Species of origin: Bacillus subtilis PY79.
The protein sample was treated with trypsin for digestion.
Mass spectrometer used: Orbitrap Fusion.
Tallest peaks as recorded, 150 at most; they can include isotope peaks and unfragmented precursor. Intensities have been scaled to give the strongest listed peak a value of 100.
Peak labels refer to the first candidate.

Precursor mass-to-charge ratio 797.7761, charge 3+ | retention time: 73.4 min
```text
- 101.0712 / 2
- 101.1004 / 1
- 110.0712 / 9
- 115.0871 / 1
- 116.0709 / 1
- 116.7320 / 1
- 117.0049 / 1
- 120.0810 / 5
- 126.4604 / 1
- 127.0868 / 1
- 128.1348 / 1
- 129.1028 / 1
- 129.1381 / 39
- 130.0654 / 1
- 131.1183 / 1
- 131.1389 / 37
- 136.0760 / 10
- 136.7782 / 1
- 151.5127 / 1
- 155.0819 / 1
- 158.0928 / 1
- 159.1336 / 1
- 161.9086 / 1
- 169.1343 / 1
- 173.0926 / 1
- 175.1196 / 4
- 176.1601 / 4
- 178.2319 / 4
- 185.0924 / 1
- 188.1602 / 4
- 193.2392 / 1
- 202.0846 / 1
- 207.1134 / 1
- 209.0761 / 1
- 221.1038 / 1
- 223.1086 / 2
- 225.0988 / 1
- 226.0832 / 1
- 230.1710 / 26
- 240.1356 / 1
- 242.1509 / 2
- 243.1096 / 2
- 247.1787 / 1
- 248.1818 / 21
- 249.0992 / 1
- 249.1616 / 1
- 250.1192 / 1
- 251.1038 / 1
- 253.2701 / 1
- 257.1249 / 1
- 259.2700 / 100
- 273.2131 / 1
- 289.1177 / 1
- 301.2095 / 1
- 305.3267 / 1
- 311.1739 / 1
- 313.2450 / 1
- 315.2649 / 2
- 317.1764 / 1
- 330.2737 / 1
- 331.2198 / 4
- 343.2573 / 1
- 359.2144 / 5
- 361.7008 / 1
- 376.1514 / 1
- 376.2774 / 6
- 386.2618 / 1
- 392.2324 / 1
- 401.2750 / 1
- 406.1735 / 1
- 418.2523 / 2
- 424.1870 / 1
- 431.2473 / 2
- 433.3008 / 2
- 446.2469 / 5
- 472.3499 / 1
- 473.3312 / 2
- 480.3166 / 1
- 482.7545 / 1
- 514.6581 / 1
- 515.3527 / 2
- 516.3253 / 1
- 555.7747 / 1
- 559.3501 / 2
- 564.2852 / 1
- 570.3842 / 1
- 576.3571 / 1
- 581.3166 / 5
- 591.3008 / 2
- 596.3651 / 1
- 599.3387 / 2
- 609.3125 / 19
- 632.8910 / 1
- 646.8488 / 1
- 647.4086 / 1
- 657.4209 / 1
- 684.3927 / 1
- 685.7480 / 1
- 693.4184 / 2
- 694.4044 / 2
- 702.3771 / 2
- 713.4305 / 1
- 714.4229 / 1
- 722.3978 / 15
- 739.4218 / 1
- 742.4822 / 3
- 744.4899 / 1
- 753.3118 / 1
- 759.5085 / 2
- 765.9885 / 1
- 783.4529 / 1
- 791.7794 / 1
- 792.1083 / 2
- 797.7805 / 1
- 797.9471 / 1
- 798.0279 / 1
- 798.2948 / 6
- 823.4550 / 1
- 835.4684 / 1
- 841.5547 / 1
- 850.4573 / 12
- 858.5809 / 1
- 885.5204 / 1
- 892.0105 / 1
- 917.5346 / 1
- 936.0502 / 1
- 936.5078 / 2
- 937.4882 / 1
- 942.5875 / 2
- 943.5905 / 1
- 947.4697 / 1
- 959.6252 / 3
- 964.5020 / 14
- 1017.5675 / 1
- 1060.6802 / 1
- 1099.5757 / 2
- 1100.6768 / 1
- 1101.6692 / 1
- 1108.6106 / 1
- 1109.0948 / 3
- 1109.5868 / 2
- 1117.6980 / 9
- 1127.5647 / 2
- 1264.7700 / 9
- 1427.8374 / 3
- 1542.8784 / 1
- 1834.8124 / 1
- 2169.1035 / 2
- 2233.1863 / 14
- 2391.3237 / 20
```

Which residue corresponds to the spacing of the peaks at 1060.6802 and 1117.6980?
They sit 57.0178 apart, and that matches glycine (G) (residue mass 57.0215).

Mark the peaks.
101.07 -> imm Q, 120.08 -> imm F, 128.13 -> tag reporter, 129.14 -> tag reporter, 131.14 -> tag reporter, 136.08 -> imm Y, 158.09 -> y1-NH3+, 175.12 -> y1+, 230.17 -> tag ion, 331.22 -> a1+, 359.21 -> b1+, 406.17 -> int QNY, 418.25 -> a2+, 446.25 -> b2+, 480.32 -> y6++, 515.35 -> y2-NH3+, 559.35 -> y8++, 581.32 -> a3+, 591.30 -> b3-H2O+, 609.31 -> b3+, 632.89 -> y9++, 694.40 -> a4+, 714.42 -> y10++, 722.40 -> b4+, 742.48 -> y4-NH3+, 759.51 -> y4+, 791.78 -> parent-H2O+++, 792.11 -> parent-NH3+++, 797.78 -> parent+++, 835.47 -> y12++, 841.55 -> y5-NH3+, 850.46 -> b5+, 858.58 -> y5+, 892.01 -> y13++, 936.51 -> a6+, 942.59 -> y6-NH3+, 943.59 -> y6-NH3+ isotope, 947.47 -> b6-NH3+, 959.63 -> y6+, 964.50 -> b6+, 1060.68 -> y7+, 1099.58 -> a7+, 1100.68 -> y8-NH3+, 1109.09 -> b15++, 1109.59 -> b15++ isotope, 1117.70 -> y8+, 1127.56 -> b7+, 1264.77 -> y9+, 1427.84 -> y10+, 2391.32 -> parent+

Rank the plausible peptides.
[TMT6plex]-ESYLQNYFGTTVNIK[TMT6plex]R
Confidence: almost certain